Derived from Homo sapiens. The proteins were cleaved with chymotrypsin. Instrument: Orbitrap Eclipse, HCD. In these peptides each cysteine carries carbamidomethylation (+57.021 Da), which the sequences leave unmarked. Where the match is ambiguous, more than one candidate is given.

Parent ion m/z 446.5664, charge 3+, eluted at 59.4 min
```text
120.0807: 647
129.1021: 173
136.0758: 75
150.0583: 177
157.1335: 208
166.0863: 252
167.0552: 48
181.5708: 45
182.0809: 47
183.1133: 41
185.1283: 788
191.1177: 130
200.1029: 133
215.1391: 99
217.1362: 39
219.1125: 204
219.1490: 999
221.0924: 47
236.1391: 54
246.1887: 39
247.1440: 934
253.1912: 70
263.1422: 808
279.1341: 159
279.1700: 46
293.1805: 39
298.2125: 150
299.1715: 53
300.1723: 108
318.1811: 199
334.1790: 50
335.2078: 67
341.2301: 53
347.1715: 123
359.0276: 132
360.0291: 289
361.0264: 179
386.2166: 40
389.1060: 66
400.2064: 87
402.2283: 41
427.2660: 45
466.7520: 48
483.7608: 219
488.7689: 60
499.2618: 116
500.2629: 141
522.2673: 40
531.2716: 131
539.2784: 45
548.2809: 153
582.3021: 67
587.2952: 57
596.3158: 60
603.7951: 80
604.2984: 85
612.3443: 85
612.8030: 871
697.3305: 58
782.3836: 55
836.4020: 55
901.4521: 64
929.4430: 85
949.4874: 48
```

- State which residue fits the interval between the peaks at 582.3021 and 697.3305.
  For a gap of 115.0284, the match is aspartate (D), with residue mass 115.0269.

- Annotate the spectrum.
  612.80 y9 2+; 120.08 imm F; 483.76 y7 2+; 279.13 y2; 548.28 y8 2+; 215.14 a2; 604.30 y9-H2O 2+ 13C; 603.80 y9-H2O 2+; 136.08 imm Y; 582.30 y4; 697.33 y5; 836.40 y6-NH3; 949.49 y7-NH3; 182.08 y1; 539.28 y8-H2O 2+

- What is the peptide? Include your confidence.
  IEELRDRFPY (confidence 99%)

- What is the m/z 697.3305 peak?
  The peak at m/z 697.3305 is assigned to y5, which represents the last 5 residues (DRFPY), charge 1+.

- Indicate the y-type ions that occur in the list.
  y1, y2, y4, y5, y7, y8 and y9.

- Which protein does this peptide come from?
  N-acetyl-D-glucosamine kinase (NAGK, Q9UJ70), residues 88 to 97.